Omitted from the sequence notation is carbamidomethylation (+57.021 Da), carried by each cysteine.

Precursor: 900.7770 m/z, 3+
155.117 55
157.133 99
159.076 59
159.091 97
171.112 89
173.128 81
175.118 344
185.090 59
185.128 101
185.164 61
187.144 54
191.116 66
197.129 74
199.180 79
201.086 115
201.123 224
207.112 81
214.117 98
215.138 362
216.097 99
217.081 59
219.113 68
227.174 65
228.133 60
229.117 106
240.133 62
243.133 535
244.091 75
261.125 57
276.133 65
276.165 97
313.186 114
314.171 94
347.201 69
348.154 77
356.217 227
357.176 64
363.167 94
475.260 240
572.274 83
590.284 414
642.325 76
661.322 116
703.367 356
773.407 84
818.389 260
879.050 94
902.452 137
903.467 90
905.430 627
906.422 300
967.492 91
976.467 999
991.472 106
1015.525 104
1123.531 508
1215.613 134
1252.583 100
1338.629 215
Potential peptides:
#1 LELAQFAELEAFSQFASDLDQATR (confidence 99%)
Mods: none
Monoisotopic mass: 2699.3079 Da
Precursor mass error: +0.5 ppm
Bond coverage: 17 of 23
Measured neutral mass: 2699.309 Da
Fragment matches: y1 (175.118), y2 (276.165), y3 (347.201), y4 (475.260), y5 (590.284), y6 (703.367), y7 (818.389), y8 (905.430), y9 (976.467), y10 (1123.531), y12 (1338.629), b2 (243.133), b3 (356.217), b7 (773.407), b8 (902.452), b9 (1015.525), b11 (1215.613), y5-H2O (572.274), y18-NH3^2 (991.472), a2 (215.138), internal-LA-CO (157.133), internal-AS (159.076), internal-LA (185.128), internal-FA-CO (191.116), internal-AE (201.086), internal-DL-CO (201.123), internal-SQ (216.097), internal-FA (219.113), internal-DL (229.117), internal-DQ (244.091), internal-QF (276.133), internal-LAQ (313.186), internal-ELA (314.171), internal-FAE (348.154), internal-LDQ (357.176), internal-FSQ (363.167)

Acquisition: Digestion: trypsin. Analysis was carried out on Q Exactive.